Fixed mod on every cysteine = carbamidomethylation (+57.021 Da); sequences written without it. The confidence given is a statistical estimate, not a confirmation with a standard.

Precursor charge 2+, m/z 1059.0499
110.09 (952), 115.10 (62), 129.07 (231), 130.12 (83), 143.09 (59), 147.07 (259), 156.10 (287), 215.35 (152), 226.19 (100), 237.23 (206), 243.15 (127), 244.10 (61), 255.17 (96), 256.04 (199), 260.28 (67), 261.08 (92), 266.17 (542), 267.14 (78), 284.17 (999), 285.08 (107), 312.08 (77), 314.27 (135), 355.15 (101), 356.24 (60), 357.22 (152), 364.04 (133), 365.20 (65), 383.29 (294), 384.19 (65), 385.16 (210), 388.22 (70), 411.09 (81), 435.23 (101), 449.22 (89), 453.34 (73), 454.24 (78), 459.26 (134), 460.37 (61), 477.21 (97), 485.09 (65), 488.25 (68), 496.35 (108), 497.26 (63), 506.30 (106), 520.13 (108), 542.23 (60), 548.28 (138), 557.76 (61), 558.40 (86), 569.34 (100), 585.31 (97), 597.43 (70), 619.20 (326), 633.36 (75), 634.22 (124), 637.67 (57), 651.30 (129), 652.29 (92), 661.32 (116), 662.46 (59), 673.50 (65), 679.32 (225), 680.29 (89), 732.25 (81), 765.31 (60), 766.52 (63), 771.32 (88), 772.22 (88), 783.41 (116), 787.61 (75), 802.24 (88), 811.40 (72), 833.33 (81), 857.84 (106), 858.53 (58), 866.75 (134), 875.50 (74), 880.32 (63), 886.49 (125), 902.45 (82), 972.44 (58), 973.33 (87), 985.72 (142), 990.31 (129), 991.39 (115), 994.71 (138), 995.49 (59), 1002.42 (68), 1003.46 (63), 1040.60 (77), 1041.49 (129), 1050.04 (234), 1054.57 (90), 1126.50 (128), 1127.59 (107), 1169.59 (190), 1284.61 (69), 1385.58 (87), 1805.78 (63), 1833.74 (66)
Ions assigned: 147.07: y1, 284.17: y2, 383.29: y3, 496.35: y4, 597.43: y5, 783.41: y7, 1054.57: y9, 1169.59: y10, 585.31: y10 2+, 1284.61: y11, 1385.58: y12, 143.09: b2, 256.04: b3, 385.16: b4, 548.28: b5, 619.20: b6, 732.25: b7, 833.33: b8, 811.40: b15 2+, 1833.74: b17, 129.07: y1-H2O, 266.17: y2-H2O, 679.32: y6-NH3, 766.52: y7-NH3, 115.10: a2, 357.22: a4, 1050.04: precursor-H2O 2+, 110.09: immonium H, 384.19: y3 13C, 680.29: y6-NH3 13C
Hits:
1) AAIEYAITN[Deamidated]DRDSVTLVHK | 99%
PTMs: deamidation on N9
Theoretical neutral mass: 2116.0800 Da
Mass error: +2.5 ppm
Share of listed intensity explained: 48%
Cleavages seen: 15 of 18
Order taken from the database: R11-D12, S13-V14

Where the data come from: Taxon: Salmonella phage SPN3US. Experimental condition: material: cells; medium: M9CA medium with glucose. The digest was prepared with trypsin. Instrument for these spectra: Orbitrap Fusion Lumos. MS2 resolution: low (0.5 m/z tolerance).